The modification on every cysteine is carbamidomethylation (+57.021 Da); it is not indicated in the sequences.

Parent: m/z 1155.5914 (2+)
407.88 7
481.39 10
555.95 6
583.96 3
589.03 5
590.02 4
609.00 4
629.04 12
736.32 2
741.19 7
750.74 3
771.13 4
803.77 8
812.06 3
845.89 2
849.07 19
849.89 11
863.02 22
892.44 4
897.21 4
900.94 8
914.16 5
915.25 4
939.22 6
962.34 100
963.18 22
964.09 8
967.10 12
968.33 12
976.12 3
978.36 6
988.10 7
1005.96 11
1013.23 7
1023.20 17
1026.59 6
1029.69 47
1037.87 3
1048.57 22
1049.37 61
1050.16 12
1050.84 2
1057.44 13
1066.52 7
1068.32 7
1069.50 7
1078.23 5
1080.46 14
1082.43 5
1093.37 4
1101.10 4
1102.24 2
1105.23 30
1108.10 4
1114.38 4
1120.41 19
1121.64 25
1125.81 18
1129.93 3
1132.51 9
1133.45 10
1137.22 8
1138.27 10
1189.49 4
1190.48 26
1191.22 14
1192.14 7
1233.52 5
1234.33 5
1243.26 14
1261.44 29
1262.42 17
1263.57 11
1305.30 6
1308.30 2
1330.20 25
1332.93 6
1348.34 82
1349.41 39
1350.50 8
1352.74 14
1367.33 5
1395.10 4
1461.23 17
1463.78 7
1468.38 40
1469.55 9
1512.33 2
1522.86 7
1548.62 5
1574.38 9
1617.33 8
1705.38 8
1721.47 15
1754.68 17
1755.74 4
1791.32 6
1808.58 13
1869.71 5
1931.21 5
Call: LTPEDPPVDLIASPEFSPLSSV [99%]
Precursor error: +0.2 ppm
Matched intensity: 41%
Bond coverage: 9 of 21
Peptide ends: one end was not made by the enzyme
Peak identities: 555.95 b5, 589.03 y6, 736.32 y7, 849.07 b8, 849.89 b8 isotope, 962.34 y9, 963.18 y9 isotope, 1049.37 y10, 1120.41 y11, 1190.48 b11, 1261.44 b12, 1262.42 b12 isotope, 1348.34 b13, 1349.41 b13 isotope, 1574.38 b15, 1721.47 b16, 1754.68 y17, 1755.74 y17 isotope, 1808.58 b17, 1869.71 y18

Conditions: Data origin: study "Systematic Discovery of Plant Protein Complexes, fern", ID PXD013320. The sample was prepared from Ceratopteris richardii. Experimental condition: run type: fraction series; material: frond extract; extract: native extract, size exclusion chromatography. The enzyme used for digestion was trypsin. The instrument was Orbitrap Fusion. Fragment masses are of low resolution, good to about 0.5 m/z.